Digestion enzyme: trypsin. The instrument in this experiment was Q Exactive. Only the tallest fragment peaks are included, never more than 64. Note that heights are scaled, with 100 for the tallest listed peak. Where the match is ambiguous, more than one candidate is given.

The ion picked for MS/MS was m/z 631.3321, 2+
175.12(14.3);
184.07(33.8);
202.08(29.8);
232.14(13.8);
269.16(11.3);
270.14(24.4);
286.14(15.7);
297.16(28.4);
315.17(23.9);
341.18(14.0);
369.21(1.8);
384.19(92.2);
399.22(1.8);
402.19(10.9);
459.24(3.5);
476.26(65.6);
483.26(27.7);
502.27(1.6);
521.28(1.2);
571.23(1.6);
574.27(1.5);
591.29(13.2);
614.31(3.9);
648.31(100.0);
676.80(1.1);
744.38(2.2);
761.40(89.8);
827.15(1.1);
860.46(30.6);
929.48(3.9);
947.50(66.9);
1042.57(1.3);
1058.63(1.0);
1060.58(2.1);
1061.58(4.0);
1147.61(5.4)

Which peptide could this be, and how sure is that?
[Carbamyl]-ASLSVLGDLMGR
Match confidence: 90%

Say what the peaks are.
y1 +R = 175.12, y2 +G = 232.14, y4 +LM = 476.26, y5 +D = 591.29, y6 +G = 648.31, y7 +L = 761.40, y8 +V = 860.46, y9 +S = 947.50, y10 +L = 1060.58, y11 +S = 1147.61, b2 +[Carbamyl]-AS = 202.08, b3 +L = 315.17, b4 +S = 402.19, y4-NH3 = 459.24, y5-NH3 = 574.27, y7-NH3 = 744.38, y9-H2O = 929.48, y10-H2O = 1042.57, b2-H2O = 184.07, b3-H2O = 297.16, b4-H2O = 384.19, b5-H2O = 483.26, int LGD = 286.14

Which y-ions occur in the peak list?
y1, y2, y4, y5, y6, y7, y8, y9, y10 and y11.

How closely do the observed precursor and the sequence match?
Referenced to the computed m/z of 631.3321, the error is 0.0 ppm.

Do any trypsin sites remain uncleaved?
Zero.